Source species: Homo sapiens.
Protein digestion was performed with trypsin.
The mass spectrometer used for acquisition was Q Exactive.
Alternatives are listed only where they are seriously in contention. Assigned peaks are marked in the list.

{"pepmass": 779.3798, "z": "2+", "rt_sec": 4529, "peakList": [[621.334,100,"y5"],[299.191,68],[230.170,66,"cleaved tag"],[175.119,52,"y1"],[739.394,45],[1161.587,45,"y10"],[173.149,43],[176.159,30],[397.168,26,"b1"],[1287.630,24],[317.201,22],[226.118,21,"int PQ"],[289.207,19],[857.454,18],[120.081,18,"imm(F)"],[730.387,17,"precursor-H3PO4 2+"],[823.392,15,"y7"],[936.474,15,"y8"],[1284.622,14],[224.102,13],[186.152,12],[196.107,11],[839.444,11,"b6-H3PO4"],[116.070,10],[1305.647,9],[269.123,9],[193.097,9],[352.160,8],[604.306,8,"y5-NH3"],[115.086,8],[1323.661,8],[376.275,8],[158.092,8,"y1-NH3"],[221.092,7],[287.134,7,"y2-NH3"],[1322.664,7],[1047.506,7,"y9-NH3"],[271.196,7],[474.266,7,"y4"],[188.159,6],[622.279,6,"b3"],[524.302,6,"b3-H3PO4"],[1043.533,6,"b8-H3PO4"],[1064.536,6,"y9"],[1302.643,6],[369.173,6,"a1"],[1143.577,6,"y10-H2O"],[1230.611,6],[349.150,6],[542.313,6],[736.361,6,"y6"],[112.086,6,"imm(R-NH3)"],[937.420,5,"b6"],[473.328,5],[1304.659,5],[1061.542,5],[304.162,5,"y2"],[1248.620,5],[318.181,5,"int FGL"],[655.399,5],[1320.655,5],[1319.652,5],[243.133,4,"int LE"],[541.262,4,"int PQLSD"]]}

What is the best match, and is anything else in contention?
(+229.16)-S(+79.97)PQLSDFGLER
Match confidence: 0.99

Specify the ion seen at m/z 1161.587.
m/z 1161.587 = y10; the last 10 residues (PQLSDFGLER), charge 1+.

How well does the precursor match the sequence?
The deviation from the calculated m/z of 779.3792 is +0.7 ppm.

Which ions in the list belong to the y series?
y1, y2, y4, y5, y6, y7, y8, y9 and y10.